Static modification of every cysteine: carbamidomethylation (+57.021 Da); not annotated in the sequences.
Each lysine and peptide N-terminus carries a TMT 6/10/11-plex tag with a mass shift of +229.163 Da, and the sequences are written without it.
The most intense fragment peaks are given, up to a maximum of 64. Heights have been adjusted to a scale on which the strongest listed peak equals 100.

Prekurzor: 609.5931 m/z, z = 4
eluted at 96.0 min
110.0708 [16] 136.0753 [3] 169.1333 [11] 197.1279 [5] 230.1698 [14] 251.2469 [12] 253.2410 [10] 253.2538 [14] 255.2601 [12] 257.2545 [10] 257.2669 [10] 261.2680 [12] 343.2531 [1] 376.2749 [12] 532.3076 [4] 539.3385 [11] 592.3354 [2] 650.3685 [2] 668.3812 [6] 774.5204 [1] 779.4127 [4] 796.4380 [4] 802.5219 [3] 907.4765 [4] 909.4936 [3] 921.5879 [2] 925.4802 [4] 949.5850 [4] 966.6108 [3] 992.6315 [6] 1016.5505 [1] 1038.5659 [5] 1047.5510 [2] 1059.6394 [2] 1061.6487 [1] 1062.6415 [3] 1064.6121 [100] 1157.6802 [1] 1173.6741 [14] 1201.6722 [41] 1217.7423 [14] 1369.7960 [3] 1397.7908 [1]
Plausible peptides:
  KNTFDHPVLEQEYK | 0.99
Modifications: only the fixed ones | Calculated mass: 2434.3465 Da | Precursor mass error: -1.3 ppm | Bond coverage: 10 of 13 | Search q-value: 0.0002 | Species: Mytilus galloprovincialis | Stretches of unproven order: K1-T3, P7-V8
Peak labels:
110.0708 [16] [H immonium] 136.0753 [3] [Y immonium] 169.1333 [11] [int(PV-CO)] 197.1279 [5] [int(PV)] 230.1698 [14] [cleaved tag] 251.2469 [12] [none] 253.2410 [10] [none] 253.2538 [14] [none] 255.2601 [12] [none] 257.2545 [10] [none] 257.2669 [10] [none] 261.2680 [12] [none] 343.2531 [1] [none] 376.2749 [12] [y1] 532.3076 [4] [none] 539.3385 [11] [y2] 592.3354 [2] [b6-H2O++] 650.3685 [2] [y3-H2O] 668.3812 [6] [y3] 774.5204 [1] [a3] 779.4127 [4] [y4-NH3] 796.4380 [4] [y4] 802.5219 [3] [b3] 907.4765 [4] [y5-H2O] 909.4936 [3] [none] 921.5879 [2] [a4] 925.4802 [4] [y5] 949.5850 [4] [b4] 966.6108 [3] [none] 992.6315 [6] [none] 1016.5505 [1] [none] 1038.5659 [5] [y6] 1047.5510 [2] [none] 1059.6394 [2] [none] 1061.6487 [1] [none] 1062.6415 [3] [none] 1064.6121 [100] [b5] 1157.6802 [1] [none] 1173.6741 [14] [a6] 1201.6722 [41] [b6] 1217.7423 [14] [none] 1369.7960 [3] [a8] 1397.7908 [1] [b8]

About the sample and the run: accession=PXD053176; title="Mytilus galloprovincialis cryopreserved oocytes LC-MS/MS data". Sample origin: Mytilus galloprovincialis. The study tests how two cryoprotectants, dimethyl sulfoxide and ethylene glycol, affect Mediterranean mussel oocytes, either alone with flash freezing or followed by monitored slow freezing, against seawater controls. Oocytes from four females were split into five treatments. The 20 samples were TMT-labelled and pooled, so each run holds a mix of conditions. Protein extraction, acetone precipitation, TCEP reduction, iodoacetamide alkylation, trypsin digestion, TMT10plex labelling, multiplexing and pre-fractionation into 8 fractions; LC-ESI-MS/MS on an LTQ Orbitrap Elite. Sample conditions: material: oocytes; multiplexed conditions: seawater control, DMSO 1.5 M, ethylene glycol 1.5 M, each cryoprotectant with flash freezing or monitored slow freezing; fraction: 5. The protein sample was treated with trypsin for digestion. The mass spectrometer was LTQ Orbitrap Elite.